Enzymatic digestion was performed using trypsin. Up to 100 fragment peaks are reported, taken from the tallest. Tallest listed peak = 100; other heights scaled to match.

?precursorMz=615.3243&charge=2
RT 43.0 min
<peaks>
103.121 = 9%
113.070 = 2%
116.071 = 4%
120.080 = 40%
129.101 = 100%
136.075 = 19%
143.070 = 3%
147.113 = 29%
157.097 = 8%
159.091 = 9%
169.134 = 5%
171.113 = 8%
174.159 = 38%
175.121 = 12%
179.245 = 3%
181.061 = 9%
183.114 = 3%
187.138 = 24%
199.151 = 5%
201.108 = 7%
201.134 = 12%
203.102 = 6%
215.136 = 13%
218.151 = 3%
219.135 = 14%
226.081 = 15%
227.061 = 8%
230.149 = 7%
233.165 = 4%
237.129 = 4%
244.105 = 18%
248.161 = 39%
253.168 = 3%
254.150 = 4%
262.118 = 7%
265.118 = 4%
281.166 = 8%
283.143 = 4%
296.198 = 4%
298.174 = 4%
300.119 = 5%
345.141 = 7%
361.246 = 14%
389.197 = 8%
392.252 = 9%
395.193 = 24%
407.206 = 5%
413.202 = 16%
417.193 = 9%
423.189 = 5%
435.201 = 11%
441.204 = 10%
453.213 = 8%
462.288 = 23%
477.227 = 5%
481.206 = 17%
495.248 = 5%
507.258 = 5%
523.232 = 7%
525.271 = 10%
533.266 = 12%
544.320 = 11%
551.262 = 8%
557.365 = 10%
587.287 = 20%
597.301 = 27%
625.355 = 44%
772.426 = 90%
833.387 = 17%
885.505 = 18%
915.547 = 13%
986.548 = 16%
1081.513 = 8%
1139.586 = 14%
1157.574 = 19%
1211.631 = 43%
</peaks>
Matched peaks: 147.113 = y1 +K, 248.161 = y2 +T, 361.246 = y3 +L, 462.288 = y4 +T, 625.355 = y5 +Y, 772.426 = y6 +F, 885.505 = y7 +I, 986.548 = y8 +T, 345.141 = b3 +QDT, 129.101 = y1-H2O, 230.149 = y2-H2O, 226.081 = b2-H2O, 441.204 = b4-NH3, 587.287 = b5-H2O, 525.271 = int. TIFY, 120.080 = imm. F, 136.075 = imm. Y
Proposed peptides: {"QDTIFYTLTK": "near certain, 99%"}
Modified residues: none; Formula: C57H88N12O18; Monoisotopic mass: 1228.6340 Da; Intensity explained: 46%; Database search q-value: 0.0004